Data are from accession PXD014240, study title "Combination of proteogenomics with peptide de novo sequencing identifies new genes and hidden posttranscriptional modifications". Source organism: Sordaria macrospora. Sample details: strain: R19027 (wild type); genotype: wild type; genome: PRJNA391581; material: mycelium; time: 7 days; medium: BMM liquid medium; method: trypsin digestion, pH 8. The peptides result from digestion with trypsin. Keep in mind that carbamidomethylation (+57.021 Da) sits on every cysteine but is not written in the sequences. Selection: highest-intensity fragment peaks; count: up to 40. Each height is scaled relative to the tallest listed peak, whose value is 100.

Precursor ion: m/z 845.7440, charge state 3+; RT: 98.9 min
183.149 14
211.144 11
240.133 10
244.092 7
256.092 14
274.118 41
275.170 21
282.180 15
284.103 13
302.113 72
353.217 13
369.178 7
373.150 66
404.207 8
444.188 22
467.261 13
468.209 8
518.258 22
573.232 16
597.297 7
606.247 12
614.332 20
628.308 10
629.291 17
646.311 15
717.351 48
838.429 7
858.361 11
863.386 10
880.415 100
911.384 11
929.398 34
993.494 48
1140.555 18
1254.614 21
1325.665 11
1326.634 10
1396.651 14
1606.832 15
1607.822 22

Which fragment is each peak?
275.170 y2 | 404.207 y3 | 518.258 y4 | 646.311 y5 | 717.351 y6 | 880.415 y7 | 993.494 y8 | 1140.555 y9 | 1254.614 y10 | 1325.665 y11 | 1606.832 y14 | 302.113 b2 | 373.150 b3 | 444.188 b4 | 573.232 b5 | 858.361 b8 | 929.398 b9 | 628.308 y5-H2O | 629.291 y5-NH3 | 863.386 y7-NH3 | 284.103 b2-H2O | 911.384 b9-H2O | 274.118 a2 | 183.149 int PL-CO | 211.144 int PL | 244.092 int NE | 282.180 int LAP | 353.217 int APLA | 467.261 int PLAAN | 614.332 int PLAANF | 1607.822 y14 13C

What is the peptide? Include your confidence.
1) DWAAEN(deam)GLAPLAANFIYAQNEKQ | 0.95

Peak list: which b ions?
b2, b3, b4, b5, b8 and b9.